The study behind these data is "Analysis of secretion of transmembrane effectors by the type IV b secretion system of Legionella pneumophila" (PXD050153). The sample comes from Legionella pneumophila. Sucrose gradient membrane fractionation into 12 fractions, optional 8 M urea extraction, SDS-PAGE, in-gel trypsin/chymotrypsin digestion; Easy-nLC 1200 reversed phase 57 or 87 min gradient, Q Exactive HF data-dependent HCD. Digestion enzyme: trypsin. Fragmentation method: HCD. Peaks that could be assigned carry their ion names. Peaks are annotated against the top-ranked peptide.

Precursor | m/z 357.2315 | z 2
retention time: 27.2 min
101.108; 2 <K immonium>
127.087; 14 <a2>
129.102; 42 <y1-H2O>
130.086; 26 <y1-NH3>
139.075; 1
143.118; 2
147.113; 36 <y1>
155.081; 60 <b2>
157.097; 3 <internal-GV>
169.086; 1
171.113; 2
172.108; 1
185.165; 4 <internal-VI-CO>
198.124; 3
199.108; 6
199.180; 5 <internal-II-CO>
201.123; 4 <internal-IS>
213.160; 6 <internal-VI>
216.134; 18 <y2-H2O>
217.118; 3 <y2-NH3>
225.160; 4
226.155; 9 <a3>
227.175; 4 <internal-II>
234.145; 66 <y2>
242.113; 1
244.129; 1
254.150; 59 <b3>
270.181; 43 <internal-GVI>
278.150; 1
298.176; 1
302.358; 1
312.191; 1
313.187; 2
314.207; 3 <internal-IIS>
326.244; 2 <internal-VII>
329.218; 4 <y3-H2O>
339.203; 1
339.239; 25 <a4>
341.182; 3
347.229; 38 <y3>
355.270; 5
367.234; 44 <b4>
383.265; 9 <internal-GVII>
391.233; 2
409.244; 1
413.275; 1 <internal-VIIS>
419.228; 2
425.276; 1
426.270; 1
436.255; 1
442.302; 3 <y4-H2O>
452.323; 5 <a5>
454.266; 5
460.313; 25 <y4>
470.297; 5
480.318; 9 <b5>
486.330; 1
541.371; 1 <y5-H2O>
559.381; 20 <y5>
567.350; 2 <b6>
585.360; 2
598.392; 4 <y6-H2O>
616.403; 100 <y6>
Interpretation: PGVIISK
Estimated probability: 99%
Could also be: none close
Mods: none
Theoretical neutral mass: 712.4483 Da
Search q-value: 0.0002
Organism: Legionella pneumophila
Cleavage: one end was not made by the enzyme